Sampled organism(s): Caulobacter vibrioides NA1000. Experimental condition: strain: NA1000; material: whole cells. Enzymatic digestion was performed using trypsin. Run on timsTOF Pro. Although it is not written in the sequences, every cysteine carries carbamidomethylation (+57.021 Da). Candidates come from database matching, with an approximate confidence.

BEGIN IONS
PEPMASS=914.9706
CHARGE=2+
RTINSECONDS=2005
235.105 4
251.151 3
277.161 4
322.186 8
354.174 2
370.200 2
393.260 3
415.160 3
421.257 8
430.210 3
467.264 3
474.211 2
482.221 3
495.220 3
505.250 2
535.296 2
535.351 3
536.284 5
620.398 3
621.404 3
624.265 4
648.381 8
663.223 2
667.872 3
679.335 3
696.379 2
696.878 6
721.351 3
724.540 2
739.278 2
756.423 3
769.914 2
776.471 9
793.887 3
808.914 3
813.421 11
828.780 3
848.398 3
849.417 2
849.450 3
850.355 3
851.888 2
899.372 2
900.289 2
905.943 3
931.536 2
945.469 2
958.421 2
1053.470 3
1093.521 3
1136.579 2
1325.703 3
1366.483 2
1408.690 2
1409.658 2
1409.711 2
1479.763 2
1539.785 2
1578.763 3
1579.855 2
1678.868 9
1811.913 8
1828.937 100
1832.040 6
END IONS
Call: LHAVINKPGQFEGFSAN, probability 99%
Modified residues: none; Chemical formula: C83H125N23O24; Calculated mass: 1827.9268 Da; Bonds covered: 11 of 16; Organism: Caulobacter vibrioides; Measured neutral mass: 1827.927 Da; Cleavage: one end was not made by the enzyme; Residues whose order the peaks leave open: L1-H2, I5-N6, P8-G9, Q10-F11, A16-N17
Fragment matches:
- b2, 251.151
- b3, 322.186
- a4, 393.260
- b4, 421.257
- int. PGQF, 430.210
- y5, 495.220
- y6, 624.265
- b6, 648.381
- b12^2, 667.872
- b13^2, 696.379
- b14^2, 769.914
- b7, 776.471
- b15^2, 813.421
- y16-H2O^2, 849.417
- y8, 899.372
- y10, 1053.470
- y13, 1408.690
- y15, 1578.763
- b16-H2O, 1678.868
- prec, 1828.937